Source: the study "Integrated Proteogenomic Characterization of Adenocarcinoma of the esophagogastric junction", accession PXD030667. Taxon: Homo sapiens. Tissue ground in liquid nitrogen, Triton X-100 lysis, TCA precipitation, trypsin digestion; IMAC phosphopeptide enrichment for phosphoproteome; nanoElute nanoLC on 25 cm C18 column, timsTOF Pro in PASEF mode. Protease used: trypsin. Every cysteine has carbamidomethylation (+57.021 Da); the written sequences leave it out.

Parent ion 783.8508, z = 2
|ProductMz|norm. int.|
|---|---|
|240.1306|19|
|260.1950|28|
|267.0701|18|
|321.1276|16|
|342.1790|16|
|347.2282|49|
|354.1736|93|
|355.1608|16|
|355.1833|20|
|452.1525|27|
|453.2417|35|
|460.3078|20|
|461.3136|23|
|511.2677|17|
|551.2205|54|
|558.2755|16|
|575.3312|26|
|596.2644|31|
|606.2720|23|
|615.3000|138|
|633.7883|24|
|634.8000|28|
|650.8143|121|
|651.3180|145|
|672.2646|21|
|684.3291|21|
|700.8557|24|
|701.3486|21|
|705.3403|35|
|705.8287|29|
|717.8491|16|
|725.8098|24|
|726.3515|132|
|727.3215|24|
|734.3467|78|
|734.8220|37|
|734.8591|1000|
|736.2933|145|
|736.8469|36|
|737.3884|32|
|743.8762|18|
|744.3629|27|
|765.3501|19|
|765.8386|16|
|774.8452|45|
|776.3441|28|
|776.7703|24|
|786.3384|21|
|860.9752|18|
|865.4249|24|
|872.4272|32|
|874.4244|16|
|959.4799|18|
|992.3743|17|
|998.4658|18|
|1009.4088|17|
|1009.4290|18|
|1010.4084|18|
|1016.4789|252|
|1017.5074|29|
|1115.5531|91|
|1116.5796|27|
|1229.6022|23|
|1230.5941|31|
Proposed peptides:
1) S[Phospho]VANVGSHCDLSLK (near certain)
PTMs: phosphorylation on S1; Monoisotopic mass: 1565.6909 Da; Precursor error: -2.5 ppm; Share of listed intensity explained: 68%; Backbone bonds with an ion: 10 of 13; Species: Homo sapiens; Cleavage: one end was not made by the enzyme; Residues whose order the peaks leave open: S1-V2, H8-C9, L13-K14
Fragment ions:
- y2, 260.1950
- y3, 347.2282
- y4, 460.3078
- y5, 575.3312
- y7, 872.4272
- y8, 959.4799
- y9, 1016.4789
- y10, 1115.5531
- y10++, 558.2755
- y11, 1229.6022
- y11++, 615.3000
- y12++, 650.8143
- b2, 267.0701
- b4, 452.1525
- b5, 551.2205
- b9, 992.3743
- y9-H2O, 998.4658
- b3-H3PO4, 240.1306
- b4-H3PO4, 354.1736
- b5-H3PO4, 453.2417
- b8-H3PO4, 734.3467
- b10-H3PO4, 1009.4088
- p-H3PO4++, 734.8591
- p-H2O++, 774.8452
- int(ANVG), 342.1790
- y12++ 13C, 651.3180
- b10-H3PO4 13C, 1010.4084